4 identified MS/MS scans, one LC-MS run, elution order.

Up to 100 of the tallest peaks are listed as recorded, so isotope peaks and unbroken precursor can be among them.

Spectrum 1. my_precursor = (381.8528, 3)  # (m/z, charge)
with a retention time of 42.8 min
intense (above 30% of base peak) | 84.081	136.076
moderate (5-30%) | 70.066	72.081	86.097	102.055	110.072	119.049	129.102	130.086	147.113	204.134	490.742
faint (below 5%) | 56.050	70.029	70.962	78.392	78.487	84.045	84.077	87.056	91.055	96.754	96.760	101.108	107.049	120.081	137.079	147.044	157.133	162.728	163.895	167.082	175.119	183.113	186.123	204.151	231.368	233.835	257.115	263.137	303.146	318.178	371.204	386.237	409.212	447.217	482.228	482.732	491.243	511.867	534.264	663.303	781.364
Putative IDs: {"YYRVDENGK": "firm"}
Peaks accounted for:
Imm-V: 72.081
Imm-E-H2O: 84.045
Imm-K-NH3: 84.081
Imm-N: 87.056
Imm-K: 101.108
Imm-E: 102.055
y1-H2O+: 129.102
y1-NH3+: 130.086
Imm-Y: 136.076
Imm-Y 13C: 137.079
y1+: 147.113
y2-H2O+: 186.123
y2+: 204.134
y3+: 318.178
int(RVD): 371.204
y7++: 409.212
y4+: 447.217
y8-NH3++: 482.228
y8-NH3++ 13C: 482.732
y8++: 490.742
y8++ 13C: 491.243
int(YRVD): 534.264

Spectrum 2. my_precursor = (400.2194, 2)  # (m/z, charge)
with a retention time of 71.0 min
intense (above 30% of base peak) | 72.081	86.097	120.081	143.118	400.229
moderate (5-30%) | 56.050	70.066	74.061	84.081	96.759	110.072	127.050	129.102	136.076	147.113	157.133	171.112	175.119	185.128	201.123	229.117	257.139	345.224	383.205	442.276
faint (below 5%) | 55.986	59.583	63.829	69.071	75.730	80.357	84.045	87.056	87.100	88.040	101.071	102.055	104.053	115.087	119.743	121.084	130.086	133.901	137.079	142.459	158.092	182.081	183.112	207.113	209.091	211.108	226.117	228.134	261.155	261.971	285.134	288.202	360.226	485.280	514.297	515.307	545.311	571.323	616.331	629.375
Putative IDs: {"IDEPGIR": "firm"}
Peaks accounted for:
Imm-P: 70.066
Imm-E-H2O: 84.045
Imm-L/I: 86.097
Imm-L/I 13C: 87.100
Imm-D: 88.040
Imm-E: 102.055
y1-NH3+: 158.092
y1+: 175.119
a2+: 201.123
b2-H2O+: 211.108
b2+: 229.117
y2+: 288.202
y3+: 345.224
y4+: 442.276
y5+: 571.323

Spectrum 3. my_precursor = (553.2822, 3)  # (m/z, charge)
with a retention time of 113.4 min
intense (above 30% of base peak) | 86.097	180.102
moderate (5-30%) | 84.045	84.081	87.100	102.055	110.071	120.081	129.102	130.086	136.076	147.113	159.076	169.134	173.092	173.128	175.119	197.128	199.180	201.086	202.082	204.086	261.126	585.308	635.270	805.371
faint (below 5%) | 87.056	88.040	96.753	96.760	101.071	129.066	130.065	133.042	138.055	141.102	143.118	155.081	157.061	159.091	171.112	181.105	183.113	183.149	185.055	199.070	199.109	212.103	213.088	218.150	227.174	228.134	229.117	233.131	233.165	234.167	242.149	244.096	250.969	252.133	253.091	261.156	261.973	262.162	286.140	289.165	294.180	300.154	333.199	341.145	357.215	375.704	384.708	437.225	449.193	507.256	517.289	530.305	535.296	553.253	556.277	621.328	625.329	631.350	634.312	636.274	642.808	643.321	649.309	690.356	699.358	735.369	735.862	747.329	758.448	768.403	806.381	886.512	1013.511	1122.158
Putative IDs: {"LM[+15.9949]LDGVGSTHTNQLR": "firm"}
Peaks accounted for:
Imm-Q-NH3: 84.045
Imm-L/I: 86.097
Imm-N: 87.056
Imm-L/I 13C: 87.100
Imm-D: 88.040
Imm-Q: 101.071
Imm-H: 110.071
y1+: 175.119
b2-CH4SO+: 197.128
a2+: 233.131
b2+: 261.126
int(LDG): 286.140
y6-H2O++: 375.704
y6++: 384.708
y9++: 507.256
y4+: 530.305
y11++: 585.308
y5+: 631.350
y13-H2O++: 690.356
y13++: 699.358
y6+: 768.403
y9+: 1013.511

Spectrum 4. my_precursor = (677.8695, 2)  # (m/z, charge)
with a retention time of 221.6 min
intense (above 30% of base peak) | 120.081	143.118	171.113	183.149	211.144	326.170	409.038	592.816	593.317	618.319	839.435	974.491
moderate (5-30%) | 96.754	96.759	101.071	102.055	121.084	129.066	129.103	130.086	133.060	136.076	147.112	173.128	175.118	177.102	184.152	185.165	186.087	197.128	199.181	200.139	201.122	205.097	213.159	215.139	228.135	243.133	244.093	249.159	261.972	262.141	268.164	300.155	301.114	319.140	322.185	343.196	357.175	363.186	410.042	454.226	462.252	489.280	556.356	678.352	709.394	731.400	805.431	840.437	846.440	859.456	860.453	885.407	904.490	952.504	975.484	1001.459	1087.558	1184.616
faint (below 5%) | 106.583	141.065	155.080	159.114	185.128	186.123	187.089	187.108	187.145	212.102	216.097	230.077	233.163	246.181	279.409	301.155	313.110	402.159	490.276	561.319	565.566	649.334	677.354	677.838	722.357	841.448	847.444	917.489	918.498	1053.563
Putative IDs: {"GIPLDQIEGAVSR": "firm"}
Peaks accounted for:
Imm-Q: 101.071
Imm-E: 102.055
a2+: 143.118
b2+: 171.113
y1+: 175.118
int(GAV): 228.135
b3+: 268.164
int(IEG): 300.155
int(PLD): 326.170
int(LDQ): 357.175
int(PLDQ): 454.226
y5+: 489.280
y11++: 592.816
y11++ 13C: 593.317
y6+: 618.319
y7+: 731.400
y8+: 859.456
y8+ 13C: 860.453
y9+: 974.491
y10+: 1087.558
y11+: 1184.616
Another precursor seems to contribute: AGGDTIMFVVTDK, charge 2, m/z 677.34; its peaks: b2+ 129.066, y1+ 147.112, b3+ 186.087, y2+ 262.141, b4+ 301.114, y3+ 363.186, b5+ 402.159, y4+ 462.252, y5+ 561.319, y7+ 839.435, y9+ 1053.563

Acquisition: The sample under study is from Trichoplax sp. H2. Sample conditions: material: whole animals. Enzyme: trypsin. Instrument: Q Exactive (fragmentation by HCD).